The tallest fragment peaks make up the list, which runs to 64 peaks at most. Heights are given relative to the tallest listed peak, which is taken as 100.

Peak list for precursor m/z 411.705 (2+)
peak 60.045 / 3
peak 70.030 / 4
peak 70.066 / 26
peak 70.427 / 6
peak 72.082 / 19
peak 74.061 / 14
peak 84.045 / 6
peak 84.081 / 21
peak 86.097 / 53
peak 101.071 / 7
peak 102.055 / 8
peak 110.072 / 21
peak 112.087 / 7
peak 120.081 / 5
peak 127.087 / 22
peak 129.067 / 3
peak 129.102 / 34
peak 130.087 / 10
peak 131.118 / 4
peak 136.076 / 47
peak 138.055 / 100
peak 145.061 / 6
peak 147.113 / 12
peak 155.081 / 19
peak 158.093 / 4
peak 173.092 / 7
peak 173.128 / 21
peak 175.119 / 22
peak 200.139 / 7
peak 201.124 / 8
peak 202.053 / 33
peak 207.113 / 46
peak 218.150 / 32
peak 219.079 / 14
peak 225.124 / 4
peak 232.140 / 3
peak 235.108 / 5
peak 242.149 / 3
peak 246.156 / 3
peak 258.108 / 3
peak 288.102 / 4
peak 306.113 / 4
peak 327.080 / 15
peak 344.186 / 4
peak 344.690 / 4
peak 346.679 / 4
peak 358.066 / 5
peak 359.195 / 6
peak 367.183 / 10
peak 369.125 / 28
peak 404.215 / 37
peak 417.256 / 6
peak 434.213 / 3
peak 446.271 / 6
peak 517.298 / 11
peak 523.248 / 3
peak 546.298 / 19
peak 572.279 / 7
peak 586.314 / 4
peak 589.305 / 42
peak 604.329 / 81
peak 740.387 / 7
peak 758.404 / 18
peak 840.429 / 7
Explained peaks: [(60.045, "imm. S"), (84.045, "imm. E-H2O"), (84.081, "imm. K-NH3"), (86.097, "imm. L/I"), (102.055, "imm. E"), (129.102, "y(1)-H2O"), (130.087, "y(1)-NH3"), (147.113, "y(1)"), (155.081, "b(2)-CH4SO"), (200.139, "y(2)-H2O"), (201.124, "y(2)-NH3"), (218.150, "y(2)"), (219.079, "b(2)"), (258.108, "GEA internal"), (288.102, "b(3)-H2O"), (306.113, "b(3)"), (367.183, "y(7)-H2O^2+"), (404.215, "y(4)"), (517.298, "y(5)"), (586.314, "y(6)-H2O"), (604.329, "y(6)")]
Peptide call: AM(ox)SIGEAK, very high
PTMs: oxidation on M2; Chemical formula: C33H59N9O13S; Bonds covered: 5 of 7; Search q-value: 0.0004; Protein's organism: Pseudomonas aeruginosa; Neutral mass: 821.395 Da; Order not fixed by the main ion series: A1-M2, G5-E6

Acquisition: organism=Pseudomonas aeruginosa BWHPSA046. Experimental condition: strain: PAO1; material: total cell lysate; extract: streptavidin enrichment of desthiobiotin-clicked proteins. Peptides were produced with trypsin as the protease. Data were collected on Q Exactive Plus. Charge deconvolution was applied to those fragments whose charge was readable.